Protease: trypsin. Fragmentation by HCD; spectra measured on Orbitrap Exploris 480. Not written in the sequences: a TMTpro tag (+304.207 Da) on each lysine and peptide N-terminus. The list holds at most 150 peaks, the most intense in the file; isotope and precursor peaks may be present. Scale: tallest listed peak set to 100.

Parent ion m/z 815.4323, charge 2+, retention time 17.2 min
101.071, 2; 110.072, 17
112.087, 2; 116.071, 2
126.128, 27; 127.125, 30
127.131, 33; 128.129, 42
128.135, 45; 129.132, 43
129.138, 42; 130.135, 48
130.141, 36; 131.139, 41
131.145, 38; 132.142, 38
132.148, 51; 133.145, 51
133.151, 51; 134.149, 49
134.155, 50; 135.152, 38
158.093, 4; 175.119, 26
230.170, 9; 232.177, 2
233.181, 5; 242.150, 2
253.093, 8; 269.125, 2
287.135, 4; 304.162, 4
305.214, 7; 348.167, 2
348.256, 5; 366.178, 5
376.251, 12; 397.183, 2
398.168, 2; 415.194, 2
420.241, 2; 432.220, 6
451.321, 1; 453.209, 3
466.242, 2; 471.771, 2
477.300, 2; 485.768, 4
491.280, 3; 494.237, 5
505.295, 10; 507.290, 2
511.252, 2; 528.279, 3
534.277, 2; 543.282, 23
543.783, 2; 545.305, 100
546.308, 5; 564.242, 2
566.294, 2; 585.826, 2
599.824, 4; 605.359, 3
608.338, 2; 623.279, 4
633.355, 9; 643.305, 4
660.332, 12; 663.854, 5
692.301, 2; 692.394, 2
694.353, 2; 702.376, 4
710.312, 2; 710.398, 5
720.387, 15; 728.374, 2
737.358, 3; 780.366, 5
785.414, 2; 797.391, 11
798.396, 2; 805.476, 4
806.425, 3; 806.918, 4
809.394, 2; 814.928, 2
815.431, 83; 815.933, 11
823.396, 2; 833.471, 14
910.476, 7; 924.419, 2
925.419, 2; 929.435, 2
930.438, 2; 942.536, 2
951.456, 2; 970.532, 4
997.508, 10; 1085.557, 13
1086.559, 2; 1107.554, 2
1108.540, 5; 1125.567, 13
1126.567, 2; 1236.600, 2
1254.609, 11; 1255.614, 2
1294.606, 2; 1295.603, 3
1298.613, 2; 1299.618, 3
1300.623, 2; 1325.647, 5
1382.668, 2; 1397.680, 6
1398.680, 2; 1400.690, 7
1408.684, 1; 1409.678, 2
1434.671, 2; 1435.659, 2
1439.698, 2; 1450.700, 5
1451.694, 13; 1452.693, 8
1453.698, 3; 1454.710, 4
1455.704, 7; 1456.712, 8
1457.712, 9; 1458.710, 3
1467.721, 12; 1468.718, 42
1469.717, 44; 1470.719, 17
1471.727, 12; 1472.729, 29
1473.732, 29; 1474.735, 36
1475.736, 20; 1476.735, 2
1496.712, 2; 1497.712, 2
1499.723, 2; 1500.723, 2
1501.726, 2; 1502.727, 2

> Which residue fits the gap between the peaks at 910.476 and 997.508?
The observed gap, 87.032, agrees with the residue mass of serine (S), 87.032.

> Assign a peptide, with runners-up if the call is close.
AEQSLHDLQER - 99%

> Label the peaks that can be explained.
y4 545.305, prec++ 815.431, reporter 132.148, reporter 133.145, reporter 133.151, reporter 134.155, reporter 134.149, reporter 130.135, reporter 128.135, reporter 129.132, reporter 128.129, reporter 129.138, reporter 131.139, reporter 131.145, reporter 135.152, reporter 132.142, reporter 130.141, reporter 127.131, reporter 127.125, reporter 126.128, y1 175.119, b7++ 543.282, Imm-H 110.072, b4 720.387, b5 833.471, y9 1125.567, b7 1085.557, y5 660.332, b1 376.251, y10 1254.609, y6 797.391, prec++ M+1 815.933, y8 997.508, b2 505.295, b3 633.355, internal HD 253.093, y7 910.476, intact tag 305.214, y3 432.220, y9-NH3 1108.540, b9++ 663.854, y4 M+1 546.308, a1 348.256, y6-NH3 780.366, internal LHD 366.178, internal HDLQ 494.237, b6++ 485.768, prec-NH3++ 806.918, a5 805.476, y2 304.162, y5-NH3 643.305, b8++ 599.824, b6 970.532, y2-NH3 287.135, b4-H2O 702.376, y1-NH3 158.093, prec-H2O++ 806.425, y4-NH3 528.279, a3 605.359, internal SLHD 453.209, b7++ M+1 543.783, Imm-R-NH3 112.087, b10++ 728.374, y9-H2O 1107.554, y3-NH3 415.194, internal LQ 242.150, Imm-Q 101.071, y10-H2O 1236.600, a2 477.300, a4 692.394, internal QSLH 466.242, y10 M+1 1255.614, a6 942.536, b7-H2O++ 534.277, y6 M+1 798.396, y9 M+1 1126.567, b7 M+1 1086.559

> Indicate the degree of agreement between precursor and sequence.
Calc. m/z 815.4294, error +3.5 ppm.

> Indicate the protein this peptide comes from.
Stromal interaction molecule 1 (Stim1, P70302), residues 254 to 264.

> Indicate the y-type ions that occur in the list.
y1, y2, y3, y4, y5, y6, y7, y8, y9 and y10.

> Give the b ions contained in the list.
b1, b2, b3, b4, b5, b6, b7, b8, b9 and b10.